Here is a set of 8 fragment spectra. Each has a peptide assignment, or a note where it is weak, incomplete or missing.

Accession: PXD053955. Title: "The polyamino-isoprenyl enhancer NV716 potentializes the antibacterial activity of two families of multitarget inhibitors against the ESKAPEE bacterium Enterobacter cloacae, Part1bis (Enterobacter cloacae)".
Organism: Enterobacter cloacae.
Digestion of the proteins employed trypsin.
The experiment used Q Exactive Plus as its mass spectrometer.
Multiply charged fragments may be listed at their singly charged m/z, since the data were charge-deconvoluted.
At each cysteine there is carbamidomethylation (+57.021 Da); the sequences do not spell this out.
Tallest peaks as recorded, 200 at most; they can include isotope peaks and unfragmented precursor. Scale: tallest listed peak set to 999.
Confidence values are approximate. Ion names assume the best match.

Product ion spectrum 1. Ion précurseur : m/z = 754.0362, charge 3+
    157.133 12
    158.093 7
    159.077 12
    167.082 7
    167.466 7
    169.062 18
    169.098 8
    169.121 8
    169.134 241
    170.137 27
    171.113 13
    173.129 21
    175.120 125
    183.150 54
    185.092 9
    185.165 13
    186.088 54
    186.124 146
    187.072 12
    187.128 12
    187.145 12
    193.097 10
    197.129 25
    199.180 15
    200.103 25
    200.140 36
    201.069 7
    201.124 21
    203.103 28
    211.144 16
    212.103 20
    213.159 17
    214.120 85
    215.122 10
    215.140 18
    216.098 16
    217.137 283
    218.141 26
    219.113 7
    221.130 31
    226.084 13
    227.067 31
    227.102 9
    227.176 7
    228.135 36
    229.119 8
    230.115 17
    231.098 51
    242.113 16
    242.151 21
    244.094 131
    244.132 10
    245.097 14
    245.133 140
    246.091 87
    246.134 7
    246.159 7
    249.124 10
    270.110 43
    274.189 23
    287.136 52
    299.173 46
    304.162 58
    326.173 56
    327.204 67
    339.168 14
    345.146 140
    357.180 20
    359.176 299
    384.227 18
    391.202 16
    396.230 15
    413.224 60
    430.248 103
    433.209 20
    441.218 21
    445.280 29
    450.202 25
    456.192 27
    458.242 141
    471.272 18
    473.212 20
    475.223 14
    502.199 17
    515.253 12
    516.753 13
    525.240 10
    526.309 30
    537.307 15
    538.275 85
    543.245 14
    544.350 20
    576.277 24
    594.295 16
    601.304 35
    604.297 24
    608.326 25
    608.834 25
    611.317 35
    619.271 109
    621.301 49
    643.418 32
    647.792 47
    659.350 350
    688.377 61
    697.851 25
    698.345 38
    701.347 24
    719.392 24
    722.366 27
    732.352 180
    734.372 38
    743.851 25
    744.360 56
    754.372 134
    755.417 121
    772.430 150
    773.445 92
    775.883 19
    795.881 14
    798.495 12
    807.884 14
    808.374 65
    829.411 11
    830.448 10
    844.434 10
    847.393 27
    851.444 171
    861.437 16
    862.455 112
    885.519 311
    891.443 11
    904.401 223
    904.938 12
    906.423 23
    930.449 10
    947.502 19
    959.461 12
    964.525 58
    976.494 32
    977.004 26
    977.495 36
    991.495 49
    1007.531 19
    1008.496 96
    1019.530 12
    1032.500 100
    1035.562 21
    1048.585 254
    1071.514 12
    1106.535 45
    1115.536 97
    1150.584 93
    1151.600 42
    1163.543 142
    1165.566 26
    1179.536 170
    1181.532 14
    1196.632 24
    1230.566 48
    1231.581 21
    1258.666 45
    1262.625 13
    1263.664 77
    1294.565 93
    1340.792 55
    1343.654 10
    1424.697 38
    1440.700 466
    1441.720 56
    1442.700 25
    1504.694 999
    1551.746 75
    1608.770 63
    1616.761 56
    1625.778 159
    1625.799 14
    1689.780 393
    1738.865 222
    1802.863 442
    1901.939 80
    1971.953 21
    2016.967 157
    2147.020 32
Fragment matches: y13 = 1504.694, y13-CH4SO = 1440.700, y16 = 1802.863, y15 = 1689.780, b3 = 359.176, a2 = 217.137, y8 = 904.401, y16-CH4SO = 1738.865, y6 = 732.352, y10 = 1179.536, y15-CH4SO = 1625.778, internal KG = 186.124, b4 = 458.242, b2 = 245.133, y1 = 175.120, y5 = 619.271, a4 = 430.248, y9 = 1032.500, y10-CH4SO = 1115.536, y18 2+ = 1008.496, y11 = 1294.565, internal MN = 246.091, internal NV = 214.120, y17 = 1901.939, internal NVL = 327.204, y14-NH3 2+ = 808.374, y2 = 304.162, internal PID = 326.173, internal PI-CO = 183.150, internal GQ = 186.088, y2-NH3 = 287.136, y11-CH4SO = 1230.566, y11 2+ = 647.792, internal LGQ = 299.173, internal PIDM(+15.99)K = 601.304, y18-CH4SO 2+ = 976.494, y19 = 2147.020, a2 13C = 218.141, y18-CH4SO 2+ 13C = 977.004, y13-H2O 2+ = 743.851, b4-NH3 = 441.218, internal ID-CO = 201.124, y3 = 433.209, internal NVLG = 384.227, internal GE-H2O = 169.062, internal VL = 213.159, internal PI = 211.144, y14-H2O 2+ = 807.884, internal LG = 171.113, internal VL-CO = 185.165, y9 2+ = 516.753, internal GE = 187.072, internal GE-CO = 159.077, internal KG 13C = 187.128, internal NV 13C = 215.122, y12-CH4SO = 1343.654, internal ID = 229.119, b2 13C = 246.134, y1-NH3 = 158.093
Assignment: IMNVLGQPIDM(+15.99)KGDIGEEER, probability 0.99
PTMs: oxidation on M11
Error: -0.3 ppm
Cleavages seen: 15 of 19
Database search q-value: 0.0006
Protein match: ATP synthase subunit beta (atpD, A0ABD0BT61)
Order taken from the database: G6-Q7, P8-I9, G13-D14, G16-E17

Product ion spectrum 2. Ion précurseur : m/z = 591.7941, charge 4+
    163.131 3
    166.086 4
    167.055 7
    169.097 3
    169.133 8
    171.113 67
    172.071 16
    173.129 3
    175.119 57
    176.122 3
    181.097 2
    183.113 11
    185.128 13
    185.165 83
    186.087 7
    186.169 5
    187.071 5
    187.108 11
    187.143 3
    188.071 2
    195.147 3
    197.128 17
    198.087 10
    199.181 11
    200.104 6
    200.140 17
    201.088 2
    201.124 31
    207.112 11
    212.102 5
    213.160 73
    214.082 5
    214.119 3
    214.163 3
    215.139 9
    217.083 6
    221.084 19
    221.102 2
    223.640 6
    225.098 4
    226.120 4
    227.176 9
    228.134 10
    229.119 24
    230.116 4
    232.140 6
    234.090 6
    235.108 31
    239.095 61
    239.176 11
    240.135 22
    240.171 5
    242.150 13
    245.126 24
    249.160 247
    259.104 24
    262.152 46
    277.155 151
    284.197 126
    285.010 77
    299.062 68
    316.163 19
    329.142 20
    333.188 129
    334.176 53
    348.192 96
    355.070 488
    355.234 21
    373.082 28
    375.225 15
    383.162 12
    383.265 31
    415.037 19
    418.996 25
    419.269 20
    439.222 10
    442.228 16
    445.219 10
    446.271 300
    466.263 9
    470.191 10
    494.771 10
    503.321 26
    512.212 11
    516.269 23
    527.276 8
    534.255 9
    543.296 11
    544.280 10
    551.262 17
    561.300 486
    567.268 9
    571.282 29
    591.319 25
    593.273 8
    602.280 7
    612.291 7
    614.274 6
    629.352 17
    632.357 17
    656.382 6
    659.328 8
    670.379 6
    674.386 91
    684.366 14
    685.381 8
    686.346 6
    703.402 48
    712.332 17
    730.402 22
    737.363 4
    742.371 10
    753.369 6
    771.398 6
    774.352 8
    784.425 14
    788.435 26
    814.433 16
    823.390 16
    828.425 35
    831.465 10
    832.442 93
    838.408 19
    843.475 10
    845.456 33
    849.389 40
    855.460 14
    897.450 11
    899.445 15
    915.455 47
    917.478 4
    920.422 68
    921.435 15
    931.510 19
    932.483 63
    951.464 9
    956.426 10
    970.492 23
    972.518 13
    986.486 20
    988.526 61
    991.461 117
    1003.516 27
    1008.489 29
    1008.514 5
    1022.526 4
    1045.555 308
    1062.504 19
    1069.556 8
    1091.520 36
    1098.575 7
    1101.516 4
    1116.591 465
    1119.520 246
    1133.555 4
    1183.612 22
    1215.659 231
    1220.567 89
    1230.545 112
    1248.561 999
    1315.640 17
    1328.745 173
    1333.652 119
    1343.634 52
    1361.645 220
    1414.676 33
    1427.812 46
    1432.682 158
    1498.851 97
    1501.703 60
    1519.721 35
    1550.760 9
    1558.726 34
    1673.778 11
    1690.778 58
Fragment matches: b12 = 1248.561, y5 = 561.300, y11 = 1116.591, y4 = 446.271, b11 = 1119.520, b13 = 1361.645, b14 = 1432.682, y3 = 333.188, a13 = 1333.652, b10 = 991.461, b12-H2O = 1230.545, y6 = 674.386, a12 = 1220.567, b9 = 920.422, y9 = 932.483, b15-H2O = 1501.703, b17 = 1690.778, y1 = 175.119, b13-H2O = 1343.634, y9-NH3 = 915.455, y2 = 262.152, b8 = 849.389, a11 = 1091.520, b15 = 1519.721, y8-NH3 = 828.425, b16-H2O = 1558.726, y8 = 845.456, b14-H2O = 1414.676, internal TV = 201.124, y10 = 1003.516, y7 = 788.435, internal SGN = 259.104, y2-NH3 = 245.126, internal ID = 229.119, y10-NH3 = 986.486, y3-NH3 = 316.163, internal NI-CO = 200.140, b11-H2O 2+ = 551.262, b7 = 712.332, internal AQEI = 442.228, internal GN = 172.071, internal IA = 185.128, y5-H2O = 543.296, b5 = 512.212, internal TV-H2O = 183.113, internal NI = 228.134, y5-NH3 = 544.280, y7-NH3 = 771.398, y4 2+ = 223.640, internal AQ = 200.104, y6-H2O = 656.382, b2 = 187.071, internal SH = 225.098, b11-H2O = 1101.516, y1 13C = 176.122, internal TV-CO = 173.129
Assignment: DASHTVTHAAQEIASGNIDLASR, probability 0.99
PTMs: none
Error: +0.3 ppm
Cleavages seen: 18 of 22
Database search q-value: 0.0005
Order taken from the database: D1-A2, S3-T5, V6-T7

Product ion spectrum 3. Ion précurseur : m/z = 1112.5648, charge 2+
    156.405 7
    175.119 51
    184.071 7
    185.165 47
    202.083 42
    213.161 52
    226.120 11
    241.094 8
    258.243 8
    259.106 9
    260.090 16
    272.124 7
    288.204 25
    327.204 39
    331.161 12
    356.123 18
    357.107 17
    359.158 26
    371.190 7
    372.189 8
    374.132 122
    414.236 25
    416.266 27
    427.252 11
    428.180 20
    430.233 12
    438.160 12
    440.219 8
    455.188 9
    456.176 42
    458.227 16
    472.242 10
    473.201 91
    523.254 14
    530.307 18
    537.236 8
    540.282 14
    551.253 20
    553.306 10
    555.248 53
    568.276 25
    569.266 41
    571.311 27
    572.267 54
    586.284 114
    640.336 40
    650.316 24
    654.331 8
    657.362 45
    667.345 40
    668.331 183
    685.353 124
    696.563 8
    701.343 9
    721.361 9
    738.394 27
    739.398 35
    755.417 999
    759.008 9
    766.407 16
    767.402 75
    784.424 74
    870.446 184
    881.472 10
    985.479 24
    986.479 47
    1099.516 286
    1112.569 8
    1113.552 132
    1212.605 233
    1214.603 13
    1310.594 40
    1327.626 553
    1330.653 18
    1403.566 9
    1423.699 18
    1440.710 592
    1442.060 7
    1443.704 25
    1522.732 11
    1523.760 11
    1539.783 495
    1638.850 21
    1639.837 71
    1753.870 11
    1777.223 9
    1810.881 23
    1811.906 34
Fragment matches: y6 = 755.417, y12 = 1440.710, y11 = 1327.626, y13 = 1539.783, y9 = 1099.516, y10 = 1212.605, y7 = 870.446, b7-NH3 = 668.331, b7 = 685.353, internal NSGD = 374.132, b6 = 586.284, b8-NH3 = 767.402, b8 = 784.424, b2 = 213.161, y1 = 175.119, a2 = 185.165, a7 = 657.362, internal DDPQ = 456.176, internal NS = 202.083, y11-NH3 = 1310.594, b7-H2O = 667.345, b3 = 327.204, y6-NH3 = 738.394, y3 = 416.266, internal SGDV = 359.158, b4 = 414.236, y2 = 288.204, b6-H2O = 568.276, y8 = 985.479, y14 = 1638.850, y4 = 530.307, b8-H2O = 766.407, internal SGD = 260.090, y15 = 1753.870, internal PQ = 226.120, internal NSG = 259.106, internal DPQN = 455.188, precursor 2+ = 1112.569, internal NSG-H2O = 241.094, internal NS-H2O = 184.071, internal GDV = 272.124
Assignment: LVNSGDVVIDINDDPQNQIR, probability 0.99
PTMs: none
Error: +0.9 ppm
Cleavages seen: 17 of 19
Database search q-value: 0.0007
Protein match: Na(+)-translocating NADH-quinone reductase subunit F (nqrF, A0A330G575)
Order taken from the database: L1-V2, P15-Q16

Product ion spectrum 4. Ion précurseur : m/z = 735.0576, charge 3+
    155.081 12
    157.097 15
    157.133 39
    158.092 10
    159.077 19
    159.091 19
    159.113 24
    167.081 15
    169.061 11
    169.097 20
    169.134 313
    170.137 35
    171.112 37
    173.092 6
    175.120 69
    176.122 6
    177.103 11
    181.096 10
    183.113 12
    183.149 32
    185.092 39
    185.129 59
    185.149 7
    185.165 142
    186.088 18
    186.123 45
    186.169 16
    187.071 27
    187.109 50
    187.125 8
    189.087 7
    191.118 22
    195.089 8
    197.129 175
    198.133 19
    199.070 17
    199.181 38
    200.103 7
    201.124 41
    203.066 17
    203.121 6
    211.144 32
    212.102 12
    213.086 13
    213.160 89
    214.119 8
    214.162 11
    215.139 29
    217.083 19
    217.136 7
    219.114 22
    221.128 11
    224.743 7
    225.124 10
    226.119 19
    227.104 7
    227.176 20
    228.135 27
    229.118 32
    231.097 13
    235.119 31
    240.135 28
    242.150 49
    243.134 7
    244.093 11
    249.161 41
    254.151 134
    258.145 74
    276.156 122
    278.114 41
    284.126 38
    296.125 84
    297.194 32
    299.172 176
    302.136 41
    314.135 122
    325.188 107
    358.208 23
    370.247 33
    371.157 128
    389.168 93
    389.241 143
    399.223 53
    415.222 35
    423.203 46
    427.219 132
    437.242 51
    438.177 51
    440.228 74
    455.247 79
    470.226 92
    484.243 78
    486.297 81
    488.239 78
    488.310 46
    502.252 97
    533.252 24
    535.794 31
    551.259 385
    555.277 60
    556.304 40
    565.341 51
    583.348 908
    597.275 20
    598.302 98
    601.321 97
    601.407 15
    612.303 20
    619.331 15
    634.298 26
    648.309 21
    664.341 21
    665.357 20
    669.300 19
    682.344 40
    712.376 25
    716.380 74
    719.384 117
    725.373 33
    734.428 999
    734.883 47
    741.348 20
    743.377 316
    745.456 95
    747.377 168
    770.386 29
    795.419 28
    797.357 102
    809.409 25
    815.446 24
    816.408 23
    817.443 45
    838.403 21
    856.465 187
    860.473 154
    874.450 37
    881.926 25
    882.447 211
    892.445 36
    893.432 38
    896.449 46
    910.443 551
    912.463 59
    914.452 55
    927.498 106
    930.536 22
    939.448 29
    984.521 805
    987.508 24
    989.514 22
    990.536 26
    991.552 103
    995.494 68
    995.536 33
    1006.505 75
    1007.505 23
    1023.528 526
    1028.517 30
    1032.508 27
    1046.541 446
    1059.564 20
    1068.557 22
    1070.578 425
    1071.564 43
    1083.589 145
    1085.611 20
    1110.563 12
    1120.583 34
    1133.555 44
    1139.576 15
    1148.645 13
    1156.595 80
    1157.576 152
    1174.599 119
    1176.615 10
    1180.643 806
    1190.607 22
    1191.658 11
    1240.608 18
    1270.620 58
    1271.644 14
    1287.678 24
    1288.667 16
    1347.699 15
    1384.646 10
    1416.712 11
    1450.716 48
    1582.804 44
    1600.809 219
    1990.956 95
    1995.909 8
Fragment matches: y5 = 583.348, y11 = 1180.643, y9 = 984.521, b8 = 910.443, b9 = 1023.528, b5 = 551.259, y6 = 743.377, internal PV-CO = 169.134, a8 = 882.447, y7 = 856.465, internal PV = 197.129, b7 = 747.377, y10 = 1083.589, y3 = 389.241, internal PVG = 254.151, y2 = 276.156, a7 = 719.384, internal QPV = 325.188, y8 = 927.498, internal PVGALC = 598.302, b11-H2O 2+ = 601.321, y4 = 486.297, y8-H2O 2+ = 455.247, b9-NH3 = 1006.505, a3 = 258.145, internal AL = 185.129, y5-H2O = 565.341, internal PPLE = 437.242, internal DGHQ = 438.177, internal GAL = 242.150, b4 = 423.203, a2 = 201.124, internal AL-CO = 157.133, internal PV-CO 13C = 170.137, b10 = 1120.583, a9 = 995.536, y6-H2O = 725.373, b2 = 229.118, internal IP-CO = 183.149, internal IP = 211.144, internal LE-CO = 215.139, internal VGA = 228.135, b5-H2O = 533.252, b9-NH3 13C = 1007.505, b6 = 648.309, b13-H2O 2+ = 665.357, internal PV 13C = 198.133, internal QP = 226.119, b13 = 1347.699, internal VG = 157.097, b4 2+ = 212.102, internal LE-H2O = 225.124, internal GH = 195.089, internal LE = 243.134
Assignment: LDGHQPVYIPVGALCPPLEK, probability 0.99
PTMs: only the fixed ones
Error: +0.1 ppm
Cleavages seen: 16 of 19
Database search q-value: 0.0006
Order taken from the database: L1-D2, G3-H4, E19-K20

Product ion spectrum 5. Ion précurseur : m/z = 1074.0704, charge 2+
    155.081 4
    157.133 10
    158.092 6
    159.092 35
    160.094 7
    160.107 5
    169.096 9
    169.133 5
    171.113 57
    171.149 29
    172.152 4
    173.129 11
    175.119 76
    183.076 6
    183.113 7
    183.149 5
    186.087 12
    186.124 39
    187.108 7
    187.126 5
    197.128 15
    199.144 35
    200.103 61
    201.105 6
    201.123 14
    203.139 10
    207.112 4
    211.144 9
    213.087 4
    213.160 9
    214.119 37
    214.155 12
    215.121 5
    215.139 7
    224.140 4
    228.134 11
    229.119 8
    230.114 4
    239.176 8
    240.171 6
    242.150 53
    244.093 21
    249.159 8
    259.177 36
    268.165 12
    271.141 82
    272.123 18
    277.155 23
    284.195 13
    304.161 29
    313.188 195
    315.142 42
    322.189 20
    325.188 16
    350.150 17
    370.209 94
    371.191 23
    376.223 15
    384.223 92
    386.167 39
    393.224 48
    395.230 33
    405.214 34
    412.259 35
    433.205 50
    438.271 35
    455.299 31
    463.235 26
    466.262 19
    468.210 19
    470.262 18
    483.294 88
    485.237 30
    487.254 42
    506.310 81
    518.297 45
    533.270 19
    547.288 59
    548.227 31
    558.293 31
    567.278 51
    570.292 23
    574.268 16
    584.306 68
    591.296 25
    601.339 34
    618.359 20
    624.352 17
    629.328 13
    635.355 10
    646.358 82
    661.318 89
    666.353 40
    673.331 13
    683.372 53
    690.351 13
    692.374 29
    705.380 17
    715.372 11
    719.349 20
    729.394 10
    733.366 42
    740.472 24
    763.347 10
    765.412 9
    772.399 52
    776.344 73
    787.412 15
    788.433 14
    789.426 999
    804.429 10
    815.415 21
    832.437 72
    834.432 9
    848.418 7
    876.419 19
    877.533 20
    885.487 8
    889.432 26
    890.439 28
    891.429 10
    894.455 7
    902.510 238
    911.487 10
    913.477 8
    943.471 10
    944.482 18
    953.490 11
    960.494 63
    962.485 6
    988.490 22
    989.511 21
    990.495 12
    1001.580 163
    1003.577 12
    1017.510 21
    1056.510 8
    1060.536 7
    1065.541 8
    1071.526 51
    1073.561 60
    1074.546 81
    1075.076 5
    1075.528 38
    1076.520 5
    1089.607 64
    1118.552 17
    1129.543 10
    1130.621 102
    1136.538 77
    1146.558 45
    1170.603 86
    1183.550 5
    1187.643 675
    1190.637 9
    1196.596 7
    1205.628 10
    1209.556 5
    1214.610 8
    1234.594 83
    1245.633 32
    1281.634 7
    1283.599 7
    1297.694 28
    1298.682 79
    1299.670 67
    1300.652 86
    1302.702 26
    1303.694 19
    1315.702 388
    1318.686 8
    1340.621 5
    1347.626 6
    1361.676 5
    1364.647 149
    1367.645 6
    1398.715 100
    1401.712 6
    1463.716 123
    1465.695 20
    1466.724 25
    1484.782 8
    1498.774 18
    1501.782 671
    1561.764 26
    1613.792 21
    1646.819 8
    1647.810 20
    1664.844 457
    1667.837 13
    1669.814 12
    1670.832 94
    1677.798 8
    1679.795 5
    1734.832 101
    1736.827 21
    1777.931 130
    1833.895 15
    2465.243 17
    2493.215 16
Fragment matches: y7 = 789.426, y11 = 1187.643, y13 = 1501.782, y14 = 1664.844, y12 = 1315.702, y8 = 902.510, internal AQL = 313.188, y9 = 1001.580, y15 = 1777.931, y10 = 1130.621, b4 = 370.209, internal AAQL = 384.223, b5 = 483.294, b6 = 646.358, internal AAQ = 271.141, y4 = 506.310, y12-NH3 = 1298.682, y1 = 175.119, b7 = 832.437, b8 = 960.494, internal AQ = 200.103, b2 = 171.113, b3 = 242.150, y7-NH3 = 772.399, y3 = 393.224, b10 = 1146.558, imm. W = 159.092, internal QLY = 405.214, b11 = 1245.633, a5 = 455.299, y6 = 692.374, y12-H2O = 1297.694, internal LYW = 463.235, internal QLYW = 591.296, internal GEIA = 371.191, internal LY = 277.155, b9 = 1017.510, b7-NH3 = 815.415, y2 = 322.189, a6 = 618.359, y14-NH3 = 1647.810, b5-NH3 = 466.262, internal YW = 350.150, internal EV-CO = 201.123, b6-NH3 = 629.328, a3 = 214.155, internal QG = 186.087, internal IPG = 268.165, y16 2+ = 953.490, b8-NH3 = 943.471, b10-NH3 = 1129.543, y5 = 635.355, internal VI = 213.160, internal IP = 211.144, internal EV = 229.119, internal LY-CO = 249.159, y8-NH3 = 885.487, imm. W 13C = 160.094, y1-NH3 = 158.092, internal AQ 13C = 201.105, internal IP-CO = 183.149, internal PG = 155.081, b3-H2O = 224.140
Assignment: VAAQLYWQGEVIPGEIAFR, probability 0.99
PTMs: none
Error: +2.4 ppm
Cleavages seen: 17 of 18
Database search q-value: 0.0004
Order taken from the database: V1-A2

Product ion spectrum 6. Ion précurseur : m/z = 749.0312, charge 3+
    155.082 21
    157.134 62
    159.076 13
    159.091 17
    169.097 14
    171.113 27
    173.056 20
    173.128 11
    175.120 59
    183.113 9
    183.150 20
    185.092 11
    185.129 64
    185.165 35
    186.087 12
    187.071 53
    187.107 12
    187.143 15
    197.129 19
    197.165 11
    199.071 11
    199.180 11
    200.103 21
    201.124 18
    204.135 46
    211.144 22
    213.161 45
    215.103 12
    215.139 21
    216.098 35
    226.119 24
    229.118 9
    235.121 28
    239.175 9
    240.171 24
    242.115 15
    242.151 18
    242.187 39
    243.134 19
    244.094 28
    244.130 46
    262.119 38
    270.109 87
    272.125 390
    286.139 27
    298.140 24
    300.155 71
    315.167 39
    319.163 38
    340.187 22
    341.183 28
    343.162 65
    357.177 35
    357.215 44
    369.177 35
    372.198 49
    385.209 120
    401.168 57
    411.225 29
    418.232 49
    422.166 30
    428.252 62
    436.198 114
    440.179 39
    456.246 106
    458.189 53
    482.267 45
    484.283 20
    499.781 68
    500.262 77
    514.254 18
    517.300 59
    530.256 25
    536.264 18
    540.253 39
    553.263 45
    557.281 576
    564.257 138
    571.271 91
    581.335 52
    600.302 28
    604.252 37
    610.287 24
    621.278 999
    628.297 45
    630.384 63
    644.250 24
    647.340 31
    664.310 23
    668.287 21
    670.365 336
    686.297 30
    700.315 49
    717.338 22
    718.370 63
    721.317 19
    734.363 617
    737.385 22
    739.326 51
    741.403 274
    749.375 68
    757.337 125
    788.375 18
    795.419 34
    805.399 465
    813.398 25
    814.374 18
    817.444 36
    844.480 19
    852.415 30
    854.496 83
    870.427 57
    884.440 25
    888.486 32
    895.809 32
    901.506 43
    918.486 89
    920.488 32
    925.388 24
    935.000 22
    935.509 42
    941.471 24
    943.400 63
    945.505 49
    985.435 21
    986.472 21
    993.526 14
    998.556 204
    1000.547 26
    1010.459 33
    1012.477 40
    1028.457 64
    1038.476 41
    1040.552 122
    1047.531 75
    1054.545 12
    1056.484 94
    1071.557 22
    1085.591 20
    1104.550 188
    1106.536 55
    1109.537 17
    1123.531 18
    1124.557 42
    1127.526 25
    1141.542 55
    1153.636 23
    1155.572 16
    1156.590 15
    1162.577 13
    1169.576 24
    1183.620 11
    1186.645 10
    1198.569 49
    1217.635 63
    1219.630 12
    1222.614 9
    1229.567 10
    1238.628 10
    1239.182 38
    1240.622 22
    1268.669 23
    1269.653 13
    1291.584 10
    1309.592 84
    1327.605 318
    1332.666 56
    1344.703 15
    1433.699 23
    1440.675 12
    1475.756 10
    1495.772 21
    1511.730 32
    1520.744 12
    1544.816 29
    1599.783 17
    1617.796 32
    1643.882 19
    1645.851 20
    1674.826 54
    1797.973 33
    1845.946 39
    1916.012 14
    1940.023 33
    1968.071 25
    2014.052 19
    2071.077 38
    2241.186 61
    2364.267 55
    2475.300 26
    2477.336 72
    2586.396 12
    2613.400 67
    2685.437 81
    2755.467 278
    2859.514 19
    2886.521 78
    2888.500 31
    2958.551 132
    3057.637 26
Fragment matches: y5 = 621.278, y6 = 734.363, y5-CH4SO = 557.281, y7 = 805.399, b3 = 272.125, y6-CH4SO = 670.365, b14 = 1327.605, y7-CH4SO = 741.403, y10 = 1104.550, y4 = 564.257, y10-CH4SO = 1040.552, b4 = 385.209, y3 = 436.198, b5 = 456.246, b6 = 571.271, y8 = 918.486, internal DGP = 270.109, b14-H2O = 1309.592, y4-CH4SO = 500.262, y9 = 1047.531, internal LAD = 300.155, internal GPST = 343.162, b11 = 1028.457, internal LA = 185.129, y11 = 1217.635, internal LA-CO = 157.134, a5 = 428.252, y1 = 175.120, internal PSTD = 401.168, y12 = 1332.666, b12 = 1141.542, y16 = 1674.826, internal AD = 187.071, b13 = 1198.569, y3-CH4SO = 372.198, a3 = 244.130, b7 = 628.297, internal VL = 213.161, b6-H2O = 553.263, a4 = 357.215, y5-NH3 = 604.252, internal VL-CO = 185.165, internal LADG = 357.177, b16 = 1511.730, y15 = 1617.796, internal ADG = 244.094, a7 = 600.302, internal PST = 286.139, internal LG = 171.113, b7-H2O = 610.287, y12-CH4SO = 1268.669, y11-CH4SO = 1153.636, y13 = 1433.699, y6-NH3 = 717.338, internal EL-CO = 215.139, internal GP = 155.082, b2 = 173.056, internal EL = 243.134, y7-NH3 = 788.375, internal PSTDL = 514.254, b12-H2O = 1123.531, internal ALG = 242.151, internal DL-CO = 201.124, y15-H2O = 1599.783, internal GPS = 242.115, internal AD-CO = 159.076, internal DV = 215.103, internal GQ = 186.087, internal DV-CO = 187.107, y14 = 1520.744, internal PS = 185.092, internal DL = 229.118
Assignment: GDVLADGPSTDLGELALGQNM(+15.99)R, probability 0.99
PTMs: oxidation on M21
Error: +1.1 ppm
Cleavages seen: 19 of 21
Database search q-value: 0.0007
Order taken from the database: G1-D2, N20-M21

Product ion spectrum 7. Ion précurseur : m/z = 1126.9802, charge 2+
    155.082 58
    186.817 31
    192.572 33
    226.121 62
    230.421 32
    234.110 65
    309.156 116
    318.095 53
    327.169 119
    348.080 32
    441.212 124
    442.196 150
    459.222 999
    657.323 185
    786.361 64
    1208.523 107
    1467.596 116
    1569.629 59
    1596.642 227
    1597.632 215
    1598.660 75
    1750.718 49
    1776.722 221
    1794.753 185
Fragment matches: y5 = 459.222, b15 = 1596.642, b17-H2O = 1776.722, b15 13C = 1597.632, y7 = 657.323, b17 = 1794.753, y5-NH3 = 442.196, y5-H2O = 441.212, internal TPGA = 327.169, b14 = 1467.596, y2 = 234.110, y8 = 786.361, internal PGA = 226.121, internal PG = 155.082, b3 = 318.095
Assignment: SDDAPAQSEDHTNVEPTPGATN, probability 0.60

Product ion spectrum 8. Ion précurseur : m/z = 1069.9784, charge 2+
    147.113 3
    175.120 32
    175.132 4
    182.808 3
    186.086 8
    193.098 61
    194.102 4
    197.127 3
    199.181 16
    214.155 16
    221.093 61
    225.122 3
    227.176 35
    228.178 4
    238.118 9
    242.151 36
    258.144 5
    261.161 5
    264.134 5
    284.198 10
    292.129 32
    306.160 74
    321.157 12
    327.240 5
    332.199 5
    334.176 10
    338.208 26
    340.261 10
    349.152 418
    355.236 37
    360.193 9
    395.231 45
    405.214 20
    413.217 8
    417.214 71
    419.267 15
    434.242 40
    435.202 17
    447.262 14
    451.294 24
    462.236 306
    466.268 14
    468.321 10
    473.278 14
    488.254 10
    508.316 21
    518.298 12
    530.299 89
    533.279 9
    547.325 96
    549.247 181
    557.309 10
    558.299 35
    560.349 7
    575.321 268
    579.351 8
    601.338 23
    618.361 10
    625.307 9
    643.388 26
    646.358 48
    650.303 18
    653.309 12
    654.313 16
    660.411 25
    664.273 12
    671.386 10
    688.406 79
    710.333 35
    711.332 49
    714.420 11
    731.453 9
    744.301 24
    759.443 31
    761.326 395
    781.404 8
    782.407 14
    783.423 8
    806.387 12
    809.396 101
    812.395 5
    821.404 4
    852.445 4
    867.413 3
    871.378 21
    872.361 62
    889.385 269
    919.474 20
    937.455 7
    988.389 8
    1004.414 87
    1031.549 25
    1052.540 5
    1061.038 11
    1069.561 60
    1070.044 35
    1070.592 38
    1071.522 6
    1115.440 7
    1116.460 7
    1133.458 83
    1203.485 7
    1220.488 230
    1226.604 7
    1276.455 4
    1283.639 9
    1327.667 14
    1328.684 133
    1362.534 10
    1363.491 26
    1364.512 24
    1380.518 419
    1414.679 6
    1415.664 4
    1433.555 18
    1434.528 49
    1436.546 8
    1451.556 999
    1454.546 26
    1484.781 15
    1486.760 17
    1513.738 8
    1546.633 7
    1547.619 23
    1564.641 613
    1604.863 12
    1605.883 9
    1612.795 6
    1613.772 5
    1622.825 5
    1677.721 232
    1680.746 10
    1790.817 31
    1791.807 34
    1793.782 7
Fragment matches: y12 = 1451.556, y13 = 1564.641, y11 = 1380.518, b3 = 349.152, y6 = 761.326, b4 = 462.236, y7 = 889.385, b5 = 575.321, y14 = 1677.721, y10 = 1220.488, y4 = 549.247, a5 = 547.325, y8 = 1004.414, y9 = 1133.458, b6 = 688.406, y2 = 306.160, y7-NH3 = 872.361, a2 = 193.098, b2 = 221.093, y12-NH3 = 1434.528, a4 = 434.242, internal QLL = 355.236, internal QL = 242.151, internal LL = 227.176, b5-NH3 = 558.299, y15 13C = 1791.807, internal YQ = 292.129, y1 = 175.120, y15 = 1790.817, b7 = 759.443, y11-NH3 = 1363.491, a6 = 660.411, y6-NH3 = 744.301, y13-NH3 = 1547.619, y7-H2O = 871.378, b8 = 919.474, internal YQL = 405.214, y12-H2O = 1433.555, y3 = 435.202, internal QL-CO = 214.155, internal LL-CO = 199.181, internal YQLL = 518.298, y5 = 664.273, a3 = 321.157, internal LLI = 340.261, internal QLLI = 468.321, b5-H2O = 557.309, y13-H2O = 1546.633, y9-H2O = 1115.440, internal YQ-CO = 264.134, internal LL 13C = 228.178, a2 13C = 194.102
Assignment: GYQLLIACSEDQPDNEMR, probability 0.99
PTMs: only the fixed ones
Error: +0.7 ppm
Cleavages seen: 16 of 17
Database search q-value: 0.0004
Order taken from the database: G1-Y2